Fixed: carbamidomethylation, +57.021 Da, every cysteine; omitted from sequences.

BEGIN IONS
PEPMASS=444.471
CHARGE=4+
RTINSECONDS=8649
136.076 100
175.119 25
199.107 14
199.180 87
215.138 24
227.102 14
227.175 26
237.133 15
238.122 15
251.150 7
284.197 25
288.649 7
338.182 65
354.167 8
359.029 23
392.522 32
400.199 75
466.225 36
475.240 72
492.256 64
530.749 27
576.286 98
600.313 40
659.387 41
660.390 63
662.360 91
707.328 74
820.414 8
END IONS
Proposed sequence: YVHLSPEELMTHYR
How sure: very high
Competing matches: none in contention
Mods: none
Molecular formula: C80H119N21O23S
Explained intensity: 62%
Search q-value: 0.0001
Source protein: Biosynthetic arginine decarboxylase (speA, Q88QC7)
Protein positions: 592-605
Measured neutral mass: 1773.855 Da
Order not shown by the fragments: Y1-H3, L4-S5, P6-E8
Peaks accounted for:
immonium Y	136.076
y1	175.119
internal-PE-CO	199.107
internal-PE	227.102
internal-VH	237.133
y3²⁺	238.122
internal-HL	251.150
y4²⁺	288.649
y2	338.182
y5²⁺	354.167
y9³⁺	392.522
b3	400.199
y7-H2O²⁺	466.225
y3	475.240
y8-H2O²⁺	530.749
y4	576.286
b5	600.313
y5	707.328
y6	820.414

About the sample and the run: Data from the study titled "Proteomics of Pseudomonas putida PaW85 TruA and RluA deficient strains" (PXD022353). The sample derives from Pseudomonas putida KT2440. Sample details: strain: PaW85 (KT2440 isogenic); material: whole cells; genotype: truA deletion; medium: M9 glucose + casamino acids; time: mid-log phase. Proteolysis was carried out with trypsin. The peptides were measured on LTQ Orbitrap XL.